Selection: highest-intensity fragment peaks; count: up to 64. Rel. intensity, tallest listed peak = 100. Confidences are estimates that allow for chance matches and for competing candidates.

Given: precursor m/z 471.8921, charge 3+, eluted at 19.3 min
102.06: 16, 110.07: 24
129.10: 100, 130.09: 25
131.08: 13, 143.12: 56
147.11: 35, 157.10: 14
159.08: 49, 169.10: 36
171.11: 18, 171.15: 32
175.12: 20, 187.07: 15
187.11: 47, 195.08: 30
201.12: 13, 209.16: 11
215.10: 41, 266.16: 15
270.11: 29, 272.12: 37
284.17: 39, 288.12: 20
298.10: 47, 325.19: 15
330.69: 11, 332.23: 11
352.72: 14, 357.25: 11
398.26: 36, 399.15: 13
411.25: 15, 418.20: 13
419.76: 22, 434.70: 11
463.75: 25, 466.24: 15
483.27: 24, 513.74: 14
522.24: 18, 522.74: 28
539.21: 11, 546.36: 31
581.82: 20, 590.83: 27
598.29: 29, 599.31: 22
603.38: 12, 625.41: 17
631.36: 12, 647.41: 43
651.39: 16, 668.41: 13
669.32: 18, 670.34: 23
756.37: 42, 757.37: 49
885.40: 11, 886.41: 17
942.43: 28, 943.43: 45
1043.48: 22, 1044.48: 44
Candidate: VDGVTGESADAQHK - 99%
Elemental formula: C57H92N18O24; Calculated mass: 1412.6532 Da; Intensity explained: 39%; Bond coverage: 11 of 13; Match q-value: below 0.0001; Precursor neutral mass: 1412.654 Da; Residues the ladder does not order: V1-D2, A11-Q12
Identified fragments: y1-18 = 129.10 | a2 = 187.11 | y7 = 756.37 | b2 = 215.10 | y2 = 284.17 | b3 = 272.12 | y1 = 147.11 | y5 = 598.29 | int(TGE-18) = 270.11 | y9 = 942.43 | y1-17 = 130.09 | H immonium = 110.07 | y4 = 483.27 | y10 = 1043.48 | int(TGE) = 288.12 | y6 = 669.32 | y10(2+) = 522.24 | E immonium = 102.06 | y4-17 = 466.24 | y2-18 = 266.16 | y8 = 885.40

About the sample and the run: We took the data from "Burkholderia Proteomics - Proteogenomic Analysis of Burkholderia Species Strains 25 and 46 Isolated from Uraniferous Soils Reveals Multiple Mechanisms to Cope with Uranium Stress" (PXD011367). Sample: Burkholderia sp. H5.7(2011). Recorded for this sample: strain: SRS-46; genome: SAMN08567954; material: cells; treatment: untreated (no uranium); dose: 0 µM uranium; time: 1 day; medium: 4 M medium with 0.04% yeast extract. The protease here was trypsin. Instrument for these spectra: Q Exactive.